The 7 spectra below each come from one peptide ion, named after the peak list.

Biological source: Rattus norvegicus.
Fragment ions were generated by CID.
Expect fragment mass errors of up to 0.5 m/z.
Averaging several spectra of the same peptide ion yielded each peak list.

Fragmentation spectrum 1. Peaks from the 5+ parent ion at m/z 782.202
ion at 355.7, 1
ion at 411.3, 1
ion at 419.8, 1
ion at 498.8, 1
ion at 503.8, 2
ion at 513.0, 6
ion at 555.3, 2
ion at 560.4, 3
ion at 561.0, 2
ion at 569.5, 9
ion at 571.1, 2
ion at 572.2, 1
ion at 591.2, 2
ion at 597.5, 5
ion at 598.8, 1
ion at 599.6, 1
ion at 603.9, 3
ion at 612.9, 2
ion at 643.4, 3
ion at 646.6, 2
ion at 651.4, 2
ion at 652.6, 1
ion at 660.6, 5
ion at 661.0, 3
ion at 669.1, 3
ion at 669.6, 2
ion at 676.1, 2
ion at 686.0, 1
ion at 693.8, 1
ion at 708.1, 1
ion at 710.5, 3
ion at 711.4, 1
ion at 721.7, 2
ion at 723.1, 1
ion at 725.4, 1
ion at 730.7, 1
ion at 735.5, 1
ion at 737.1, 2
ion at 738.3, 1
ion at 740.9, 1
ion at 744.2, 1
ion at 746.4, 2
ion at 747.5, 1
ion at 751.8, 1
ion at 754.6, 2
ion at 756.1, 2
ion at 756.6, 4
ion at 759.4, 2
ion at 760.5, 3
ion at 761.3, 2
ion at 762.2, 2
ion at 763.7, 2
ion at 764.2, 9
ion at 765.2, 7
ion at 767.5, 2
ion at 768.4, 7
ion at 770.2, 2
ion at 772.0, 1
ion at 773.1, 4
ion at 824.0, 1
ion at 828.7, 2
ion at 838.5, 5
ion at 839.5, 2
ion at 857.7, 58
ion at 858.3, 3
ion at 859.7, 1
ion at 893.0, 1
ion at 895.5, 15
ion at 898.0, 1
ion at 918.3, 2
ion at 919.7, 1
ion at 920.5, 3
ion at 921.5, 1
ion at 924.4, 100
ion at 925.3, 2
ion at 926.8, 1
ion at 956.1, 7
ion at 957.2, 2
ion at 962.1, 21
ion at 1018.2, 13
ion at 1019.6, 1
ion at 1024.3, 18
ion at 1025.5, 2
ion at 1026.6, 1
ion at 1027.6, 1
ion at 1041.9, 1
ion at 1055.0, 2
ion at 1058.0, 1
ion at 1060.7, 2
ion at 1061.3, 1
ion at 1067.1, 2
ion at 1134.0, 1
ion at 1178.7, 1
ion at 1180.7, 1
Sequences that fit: {"RILTILQWLSLPDNERPSVYAFYSEQPDFSGHK": "90%"}
Matched intensity: 58%; Stretches of unproven order: R1-I5, P12-K33
What each peak is: {"b_8++": 513.0, "b_9++": 569.5, "b_5": 597.5, "b_10++": 612.9, "b_11++": 669.6, "b_6": 710.5, "b_6 iso1": 711.4, "b_7": 838.5, "b_7 iso1": 839.5, "y_22+++": 857.7, "y_23+++": 895.5, "y_24+++": 924.4, "y_25+++": 962.1, "y_26-H2O+++ or y_26-NH3+++": 1018.2}

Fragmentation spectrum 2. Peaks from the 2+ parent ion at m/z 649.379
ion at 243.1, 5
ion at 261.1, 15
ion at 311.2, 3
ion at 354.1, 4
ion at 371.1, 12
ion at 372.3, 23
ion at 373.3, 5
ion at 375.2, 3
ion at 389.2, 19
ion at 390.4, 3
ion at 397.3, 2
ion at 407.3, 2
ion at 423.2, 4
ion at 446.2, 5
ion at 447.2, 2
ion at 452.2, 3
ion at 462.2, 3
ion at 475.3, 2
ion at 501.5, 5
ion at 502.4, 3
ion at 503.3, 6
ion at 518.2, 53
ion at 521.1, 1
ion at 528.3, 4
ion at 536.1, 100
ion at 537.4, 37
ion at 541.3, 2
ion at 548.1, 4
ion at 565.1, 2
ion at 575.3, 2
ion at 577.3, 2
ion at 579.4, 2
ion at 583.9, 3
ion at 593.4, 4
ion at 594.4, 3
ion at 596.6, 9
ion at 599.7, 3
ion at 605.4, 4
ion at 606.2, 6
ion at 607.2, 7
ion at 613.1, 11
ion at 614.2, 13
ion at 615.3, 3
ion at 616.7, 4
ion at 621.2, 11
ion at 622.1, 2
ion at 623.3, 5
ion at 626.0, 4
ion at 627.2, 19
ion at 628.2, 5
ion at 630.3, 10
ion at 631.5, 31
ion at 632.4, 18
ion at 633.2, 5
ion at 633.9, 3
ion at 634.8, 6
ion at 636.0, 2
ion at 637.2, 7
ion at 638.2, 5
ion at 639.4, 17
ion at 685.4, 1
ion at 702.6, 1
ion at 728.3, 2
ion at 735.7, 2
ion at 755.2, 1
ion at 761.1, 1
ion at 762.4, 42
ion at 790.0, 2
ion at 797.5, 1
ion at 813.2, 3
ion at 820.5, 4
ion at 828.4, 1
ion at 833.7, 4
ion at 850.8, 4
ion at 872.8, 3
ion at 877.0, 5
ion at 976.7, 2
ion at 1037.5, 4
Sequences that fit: {"Q(pyro)LPTLILFQGGK": "95%"}
Matched intensity: 46%; Stretches of unproven order: Q1-L2, P3-T4, G10-K12
What each peak is: {"y_3-H2O": 243.1, "y_3": 261.1, "y_4-H2O": 371.1, "y_4": 389.2, "y_4 iso1": 390.4, "b_4": 423.2, "y_5-H2O or b_5-H2O": 518.2, "y_5": 536.1, "y_10++": 537.4, "y_7": 762.4, "b_9": 1037.5}

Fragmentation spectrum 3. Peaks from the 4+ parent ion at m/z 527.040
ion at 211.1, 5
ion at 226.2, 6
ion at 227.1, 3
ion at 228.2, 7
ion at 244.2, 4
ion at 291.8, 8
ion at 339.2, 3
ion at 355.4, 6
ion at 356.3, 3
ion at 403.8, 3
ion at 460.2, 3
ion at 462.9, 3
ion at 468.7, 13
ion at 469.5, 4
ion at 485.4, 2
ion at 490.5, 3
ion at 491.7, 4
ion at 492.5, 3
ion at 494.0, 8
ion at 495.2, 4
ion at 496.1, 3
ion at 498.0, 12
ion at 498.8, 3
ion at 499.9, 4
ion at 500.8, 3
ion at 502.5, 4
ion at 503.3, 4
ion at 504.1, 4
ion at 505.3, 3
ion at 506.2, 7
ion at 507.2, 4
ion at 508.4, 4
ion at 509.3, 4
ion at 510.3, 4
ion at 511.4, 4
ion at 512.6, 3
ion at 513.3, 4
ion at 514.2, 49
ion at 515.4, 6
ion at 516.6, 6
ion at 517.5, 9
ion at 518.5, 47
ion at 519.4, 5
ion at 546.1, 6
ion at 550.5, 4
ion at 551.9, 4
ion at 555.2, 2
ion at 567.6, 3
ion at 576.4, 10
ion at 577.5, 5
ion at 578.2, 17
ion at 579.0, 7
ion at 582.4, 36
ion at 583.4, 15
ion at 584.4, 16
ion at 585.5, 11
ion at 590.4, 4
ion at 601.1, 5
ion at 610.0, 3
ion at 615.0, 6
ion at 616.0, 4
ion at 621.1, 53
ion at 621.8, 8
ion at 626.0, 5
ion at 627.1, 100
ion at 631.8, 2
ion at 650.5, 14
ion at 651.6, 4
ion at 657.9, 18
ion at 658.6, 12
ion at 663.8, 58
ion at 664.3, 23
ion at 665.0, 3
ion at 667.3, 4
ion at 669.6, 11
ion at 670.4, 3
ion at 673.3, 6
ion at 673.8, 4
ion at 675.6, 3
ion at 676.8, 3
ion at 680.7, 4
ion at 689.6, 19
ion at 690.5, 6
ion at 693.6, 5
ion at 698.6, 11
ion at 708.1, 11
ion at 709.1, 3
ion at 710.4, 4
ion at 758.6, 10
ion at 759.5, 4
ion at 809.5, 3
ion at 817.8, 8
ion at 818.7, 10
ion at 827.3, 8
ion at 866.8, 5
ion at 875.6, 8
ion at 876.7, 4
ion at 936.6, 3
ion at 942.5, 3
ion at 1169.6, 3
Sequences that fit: {"VQKPHTDVTYPEKPLQPK": "99%"}
Matched intensity: 33%; Stretches of unproven order: P4-H5, V8-Y10, P11-E12, L15-Q16, P17-K18
What each peak is: {"b_2": 228.2, "y_2": 244.2, "y_8++": 468.7, "y_4": 485.4, "b_10-H2O++": 576.4, "y_5": 582.4, "y_5 iso1": 583.4, "y_15+++": 584.4, "b_5": 590.4, "y_16+++": 627.1, "y_11++": 650.5, "y_17+++": 669.6, "b_12-H2O++": 689.6, "b_12++": 698.6, "y_12++": 708.1, "y_6": 710.4, "y_13++": 758.6, "y_15++": 875.6, "y_8": 936.6, "b_10": 1169.6}

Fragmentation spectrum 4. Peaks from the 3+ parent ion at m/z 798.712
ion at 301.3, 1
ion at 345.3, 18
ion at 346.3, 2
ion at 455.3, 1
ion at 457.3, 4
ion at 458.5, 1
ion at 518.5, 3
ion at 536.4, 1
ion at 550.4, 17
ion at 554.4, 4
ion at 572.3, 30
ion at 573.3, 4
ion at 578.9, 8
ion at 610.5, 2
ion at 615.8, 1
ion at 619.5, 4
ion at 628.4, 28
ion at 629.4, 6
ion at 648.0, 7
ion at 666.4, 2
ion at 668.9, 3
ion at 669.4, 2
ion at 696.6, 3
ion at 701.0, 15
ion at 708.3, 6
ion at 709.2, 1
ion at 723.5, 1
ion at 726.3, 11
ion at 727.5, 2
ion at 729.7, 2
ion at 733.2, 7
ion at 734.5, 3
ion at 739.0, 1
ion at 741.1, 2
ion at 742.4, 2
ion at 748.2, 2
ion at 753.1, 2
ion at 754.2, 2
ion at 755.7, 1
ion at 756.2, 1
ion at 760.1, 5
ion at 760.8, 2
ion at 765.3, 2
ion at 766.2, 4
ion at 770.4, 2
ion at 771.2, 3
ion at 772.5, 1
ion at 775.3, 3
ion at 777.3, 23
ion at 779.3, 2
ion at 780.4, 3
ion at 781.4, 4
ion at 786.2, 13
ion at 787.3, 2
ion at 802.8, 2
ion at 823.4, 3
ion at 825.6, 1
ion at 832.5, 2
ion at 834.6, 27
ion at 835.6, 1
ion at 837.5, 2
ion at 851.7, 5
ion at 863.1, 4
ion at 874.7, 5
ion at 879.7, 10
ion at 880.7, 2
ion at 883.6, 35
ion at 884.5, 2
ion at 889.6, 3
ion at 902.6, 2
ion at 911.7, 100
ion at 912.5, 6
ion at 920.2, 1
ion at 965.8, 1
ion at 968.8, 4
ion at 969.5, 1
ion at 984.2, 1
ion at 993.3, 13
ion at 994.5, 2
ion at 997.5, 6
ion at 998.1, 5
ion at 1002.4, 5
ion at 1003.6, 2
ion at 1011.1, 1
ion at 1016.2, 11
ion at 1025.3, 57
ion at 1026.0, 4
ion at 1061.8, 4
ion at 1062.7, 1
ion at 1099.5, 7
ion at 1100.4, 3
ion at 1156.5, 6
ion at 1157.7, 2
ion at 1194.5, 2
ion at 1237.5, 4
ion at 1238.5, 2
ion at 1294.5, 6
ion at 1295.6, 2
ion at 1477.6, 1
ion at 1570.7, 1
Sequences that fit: {"TQDGLGPLHYGVC(cam)STWM(ox)SQLK": "90%"}
Matched intensity: 40%; Stretches of unproven order: T1-D3, G4-G6, L8-G11, C13-K21
What each peak is: {"b_3": 345.3, "y_4-H2O": 457.3, "b_6": 572.3, "b_6 iso1": 573.3, "y_9++": 578.9, "y_10++": 628.4, "b_7": 669.4, "y_15++": 911.7, "y_18++": 1025.3, "y_9": 1156.5, "y_9 iso1": 1157.7}

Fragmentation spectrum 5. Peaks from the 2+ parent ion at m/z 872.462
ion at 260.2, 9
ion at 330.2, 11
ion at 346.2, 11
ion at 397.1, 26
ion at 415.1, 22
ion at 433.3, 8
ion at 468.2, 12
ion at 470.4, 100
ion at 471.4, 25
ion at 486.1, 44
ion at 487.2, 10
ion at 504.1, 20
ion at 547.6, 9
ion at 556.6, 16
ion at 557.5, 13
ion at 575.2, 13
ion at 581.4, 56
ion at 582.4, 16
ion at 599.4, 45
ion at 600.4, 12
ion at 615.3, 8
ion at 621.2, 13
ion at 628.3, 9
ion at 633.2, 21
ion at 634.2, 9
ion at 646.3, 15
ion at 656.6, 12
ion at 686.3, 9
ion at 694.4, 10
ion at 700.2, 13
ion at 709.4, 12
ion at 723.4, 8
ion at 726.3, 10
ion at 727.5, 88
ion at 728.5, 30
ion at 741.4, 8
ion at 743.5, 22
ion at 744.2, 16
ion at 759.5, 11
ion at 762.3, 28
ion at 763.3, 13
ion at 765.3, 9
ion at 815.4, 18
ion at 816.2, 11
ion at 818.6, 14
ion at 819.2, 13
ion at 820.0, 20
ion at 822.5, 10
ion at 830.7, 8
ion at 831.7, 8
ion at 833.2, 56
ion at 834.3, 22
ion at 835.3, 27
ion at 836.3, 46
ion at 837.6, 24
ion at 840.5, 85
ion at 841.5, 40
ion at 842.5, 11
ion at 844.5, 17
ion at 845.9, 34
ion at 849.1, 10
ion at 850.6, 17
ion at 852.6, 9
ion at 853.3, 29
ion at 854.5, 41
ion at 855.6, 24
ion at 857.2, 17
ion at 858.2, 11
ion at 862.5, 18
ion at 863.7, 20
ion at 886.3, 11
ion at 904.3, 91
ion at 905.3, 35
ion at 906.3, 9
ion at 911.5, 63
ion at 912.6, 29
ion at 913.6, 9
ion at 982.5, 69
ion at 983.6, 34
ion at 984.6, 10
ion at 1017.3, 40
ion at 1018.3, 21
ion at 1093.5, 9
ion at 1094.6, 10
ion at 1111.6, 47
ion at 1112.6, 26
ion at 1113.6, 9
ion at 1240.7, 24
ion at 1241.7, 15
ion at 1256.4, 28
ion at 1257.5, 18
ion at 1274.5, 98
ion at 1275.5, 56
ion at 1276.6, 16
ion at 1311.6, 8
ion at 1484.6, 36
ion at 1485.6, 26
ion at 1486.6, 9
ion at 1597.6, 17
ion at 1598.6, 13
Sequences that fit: {"Q(pyro)FSSAEEAALKEPIIK": "99%"}
Matched intensity: 63%; Stretches of unproven order: Q1-F2, P13-I14
What each peak is: {"y_2": 260.2, "b_3": 346.2, "b_4-H2O": 415.1, "y_4": 470.4, "y_4 iso1": 471.4, "b_5-H2O": 486.1, "b_5": 504.1, "y_5": 599.4, "y_5 iso1": 600.4, "b_6-H2O": 615.3, "b_6": 633.2, "b_6 iso1": 634.2, "y_12++": 656.6, "y_6-H2O": 709.4, "y_6": 727.5, "y_6 iso1": 728.5, "y_14++": 743.5, "b_7-H2O": 744.2, "b_7": 762.3, "b_7 iso1": 763.3, "y_7-H2O": 822.5, "b_8": 833.2, "b_8 iso1": 834.3, "y_7": 840.5, "y_7 iso1": 841.5, "precursor-H2O++": 863.7, "b_9-H2O": 886.3, "b_9": 904.3, "b_9 iso1": 905.3, "y_8": 911.5, "y_8 iso1": 912.6, "y_9": 982.5, "y_9 iso1": 983.6, "b_10": 1017.3, "b_10 iso1": 1018.3, "y_10-NH3": 1094.6, "y_10": 1111.6, "y_10 iso1": 1112.6, "y_11": 1240.7, "y_11 iso1": 1241.7, "b_12": 1274.5, "b_12 iso1": 1275.5, "y_12": 1311.6, "b_14": 1484.6, "b_15": 1597.6, "b_15 iso1": 1598.6}

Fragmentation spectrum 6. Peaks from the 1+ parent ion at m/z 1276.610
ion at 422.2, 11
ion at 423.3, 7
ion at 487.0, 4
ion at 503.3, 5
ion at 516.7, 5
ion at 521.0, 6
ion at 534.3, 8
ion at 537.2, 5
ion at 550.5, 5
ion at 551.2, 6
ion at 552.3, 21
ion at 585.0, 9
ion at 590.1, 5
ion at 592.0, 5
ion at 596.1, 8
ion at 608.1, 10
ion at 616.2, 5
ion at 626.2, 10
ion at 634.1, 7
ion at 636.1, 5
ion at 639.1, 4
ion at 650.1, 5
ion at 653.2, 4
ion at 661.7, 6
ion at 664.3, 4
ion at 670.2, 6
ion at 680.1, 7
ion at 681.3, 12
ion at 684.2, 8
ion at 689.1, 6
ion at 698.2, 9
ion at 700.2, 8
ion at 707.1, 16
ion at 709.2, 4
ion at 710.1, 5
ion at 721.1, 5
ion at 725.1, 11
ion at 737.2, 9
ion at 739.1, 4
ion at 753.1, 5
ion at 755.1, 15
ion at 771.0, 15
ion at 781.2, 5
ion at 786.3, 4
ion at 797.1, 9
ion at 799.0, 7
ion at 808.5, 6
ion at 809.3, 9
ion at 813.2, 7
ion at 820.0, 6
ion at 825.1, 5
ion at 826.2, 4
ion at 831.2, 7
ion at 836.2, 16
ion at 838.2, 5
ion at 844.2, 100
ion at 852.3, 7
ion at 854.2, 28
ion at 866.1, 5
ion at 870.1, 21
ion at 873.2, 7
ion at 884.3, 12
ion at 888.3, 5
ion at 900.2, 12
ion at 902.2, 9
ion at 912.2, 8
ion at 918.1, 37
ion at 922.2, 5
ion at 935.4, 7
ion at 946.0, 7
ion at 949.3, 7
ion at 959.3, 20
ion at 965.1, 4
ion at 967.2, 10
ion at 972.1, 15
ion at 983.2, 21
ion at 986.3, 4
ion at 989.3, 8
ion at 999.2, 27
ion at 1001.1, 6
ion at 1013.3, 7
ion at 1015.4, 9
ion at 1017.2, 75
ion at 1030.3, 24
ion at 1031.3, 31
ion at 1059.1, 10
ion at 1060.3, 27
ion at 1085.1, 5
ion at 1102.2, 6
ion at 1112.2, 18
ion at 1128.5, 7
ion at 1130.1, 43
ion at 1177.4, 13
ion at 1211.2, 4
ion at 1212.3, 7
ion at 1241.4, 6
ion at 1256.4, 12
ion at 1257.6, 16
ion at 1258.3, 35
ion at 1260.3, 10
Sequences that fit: {"VFADYEEYIK": "99%"}
Matched intensity: 39%; Stretches of unproven order: none
What each peak is: {"y_4": 552.3, "y_5": 681.3, "b_6-H2O": 707.1, "b_6": 725.1, "b_7-H2O": 836.2, "y_6": 844.2, "b_7": 854.2, "y_7": 959.3, "a_8": 989.3, "b_8-H2O": 999.2, "b_8": 1017.2, "y_8": 1030.3, "b_9": 1130.1, "y_9": 1177.4, "precursor-H2O": 1258.3}

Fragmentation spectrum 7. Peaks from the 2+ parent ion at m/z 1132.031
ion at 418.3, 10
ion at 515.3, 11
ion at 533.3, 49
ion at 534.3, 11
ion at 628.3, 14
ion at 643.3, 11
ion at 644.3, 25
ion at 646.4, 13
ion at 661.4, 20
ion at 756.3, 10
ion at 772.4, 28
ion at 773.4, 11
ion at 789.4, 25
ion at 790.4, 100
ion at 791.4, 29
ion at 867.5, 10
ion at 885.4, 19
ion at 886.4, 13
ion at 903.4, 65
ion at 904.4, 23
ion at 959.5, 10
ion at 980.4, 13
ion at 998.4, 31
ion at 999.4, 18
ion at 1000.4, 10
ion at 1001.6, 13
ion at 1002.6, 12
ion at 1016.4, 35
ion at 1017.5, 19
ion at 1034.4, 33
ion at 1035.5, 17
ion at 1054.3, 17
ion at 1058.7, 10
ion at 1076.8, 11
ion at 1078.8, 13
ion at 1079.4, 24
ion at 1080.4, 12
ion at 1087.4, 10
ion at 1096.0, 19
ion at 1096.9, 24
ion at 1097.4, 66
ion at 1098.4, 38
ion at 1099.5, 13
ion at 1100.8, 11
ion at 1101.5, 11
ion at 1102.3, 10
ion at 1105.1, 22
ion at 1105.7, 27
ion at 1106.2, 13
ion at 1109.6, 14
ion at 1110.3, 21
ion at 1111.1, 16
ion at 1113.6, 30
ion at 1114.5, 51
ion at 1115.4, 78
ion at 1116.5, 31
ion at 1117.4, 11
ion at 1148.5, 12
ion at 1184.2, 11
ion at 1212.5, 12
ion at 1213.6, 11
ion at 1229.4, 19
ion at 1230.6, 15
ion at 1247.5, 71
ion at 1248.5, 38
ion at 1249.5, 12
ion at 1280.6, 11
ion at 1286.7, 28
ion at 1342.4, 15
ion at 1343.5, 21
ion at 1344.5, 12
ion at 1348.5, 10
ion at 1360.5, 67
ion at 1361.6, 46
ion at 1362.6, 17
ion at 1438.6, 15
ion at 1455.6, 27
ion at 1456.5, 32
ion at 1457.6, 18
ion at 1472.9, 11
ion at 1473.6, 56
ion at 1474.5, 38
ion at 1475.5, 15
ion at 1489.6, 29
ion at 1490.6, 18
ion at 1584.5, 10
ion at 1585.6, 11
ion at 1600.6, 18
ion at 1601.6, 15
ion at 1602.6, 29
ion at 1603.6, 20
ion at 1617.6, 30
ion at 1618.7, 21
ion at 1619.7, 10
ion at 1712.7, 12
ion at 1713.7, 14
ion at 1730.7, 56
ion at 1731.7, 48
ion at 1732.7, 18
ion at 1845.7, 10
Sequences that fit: {"SGTTWIQEIVNMIEQNGDVE": "99%"}
Matched intensity: 61%; Stretches of unproven order: S1-W5, M12-I13, Q15-E20
What each peak is: {"y_5 or b_5": 533.3, "b_6-H2O": 628.3, "b_6": 646.4, "y_6": 661.4, "b_7-H2O": 756.3, "y_7": 790.4, "y_7 iso1": 791.4, "b_8-H2O": 885.4, "b_8-H2O iso1": 886.4, "y_8 or b_8": 903.4, "b_9-H2O": 998.4, "b_9": 1016.4, "b_9 iso1": 1017.5, "y_9": 1034.4, "y_9 iso1": 1035.5, "b_10-H2O": 1097.4, "b_10-H2O iso1": 1098.4, "b_10": 1115.4, "b_10 iso1": 1116.5, "y_10": 1148.5, "b_11-NH3": 1212.5, "b_11-NH3 iso1": 1213.6, "b_11 or y_11-H2O": 1229.4, "y_11": 1247.5, "y_11 iso1": 1248.5, "b_12-NH3 or y_12-NH3": 1343.5, "y_12": 1360.5, "y_12 iso1": 1361.6, "b_13-H2O": 1455.6, "b_13": 1473.6, "b_13 iso1": 1474.5, "y_13": 1489.6, "y_13 iso1": 1490.6, "b_14-NH3": 1585.6, "y_14-NH3": 1600.6, "y_14-NH3 iso1": 1601.6, "b_14": 1602.6, "b_14 iso1": 1603.6, "y_14": 1617.6, "y_14 iso1": 1618.7, "b_15-H2O or y_15-H2O": 1712.7, "b_15-NH3 or y_15-NH3": 1713.7, "y_15": 1730.7, "y_15 iso1": 1731.7}